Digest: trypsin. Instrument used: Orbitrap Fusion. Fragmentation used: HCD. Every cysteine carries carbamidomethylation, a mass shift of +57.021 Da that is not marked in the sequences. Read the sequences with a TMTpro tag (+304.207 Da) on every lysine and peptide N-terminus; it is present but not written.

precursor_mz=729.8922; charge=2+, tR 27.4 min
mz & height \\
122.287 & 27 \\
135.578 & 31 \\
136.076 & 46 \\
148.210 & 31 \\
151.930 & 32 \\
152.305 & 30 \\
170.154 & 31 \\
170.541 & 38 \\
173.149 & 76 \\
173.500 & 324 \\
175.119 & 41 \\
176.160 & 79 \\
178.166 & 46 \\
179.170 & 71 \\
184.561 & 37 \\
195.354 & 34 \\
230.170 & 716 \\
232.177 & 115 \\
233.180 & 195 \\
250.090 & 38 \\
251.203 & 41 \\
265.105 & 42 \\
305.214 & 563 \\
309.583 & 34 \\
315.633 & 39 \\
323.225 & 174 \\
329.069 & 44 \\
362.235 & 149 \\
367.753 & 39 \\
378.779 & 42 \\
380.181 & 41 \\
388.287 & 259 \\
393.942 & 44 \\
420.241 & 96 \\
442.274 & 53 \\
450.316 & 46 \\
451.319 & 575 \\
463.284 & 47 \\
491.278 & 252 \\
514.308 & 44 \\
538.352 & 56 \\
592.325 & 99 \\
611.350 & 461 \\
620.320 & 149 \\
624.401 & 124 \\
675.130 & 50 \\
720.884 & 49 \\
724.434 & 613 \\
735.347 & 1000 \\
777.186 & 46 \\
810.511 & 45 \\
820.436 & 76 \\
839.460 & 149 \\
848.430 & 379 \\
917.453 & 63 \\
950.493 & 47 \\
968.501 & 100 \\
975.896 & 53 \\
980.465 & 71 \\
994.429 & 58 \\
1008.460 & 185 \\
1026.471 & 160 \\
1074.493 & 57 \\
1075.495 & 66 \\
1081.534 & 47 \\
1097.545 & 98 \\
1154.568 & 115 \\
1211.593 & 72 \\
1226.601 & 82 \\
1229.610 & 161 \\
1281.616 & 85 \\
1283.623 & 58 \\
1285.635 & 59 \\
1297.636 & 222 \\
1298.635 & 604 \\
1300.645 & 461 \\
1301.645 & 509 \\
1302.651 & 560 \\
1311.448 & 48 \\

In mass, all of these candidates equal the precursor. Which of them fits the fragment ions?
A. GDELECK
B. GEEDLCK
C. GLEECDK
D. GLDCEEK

B, GEEDLCK. A count of matched b and y ions gives 6 for A, 12 for B, 4 for C and 4 for D.

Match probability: 0.99
Assignments: 305.214: intact tag, 362.235: b1, 451.319: y1, 463.284: a2, 491.278: b2, 592.325: a3, 611.350: y2, 620.320: b3, 720.884: precursor-H2O 2+, 724.434: y3, 735.347: b4, 820.436: a5, 839.460: y4, 848.430: b5, 950.493: y5-H2O, 968.501: y5, 980.465: a6, 1008.460: b6, 1097.545: y6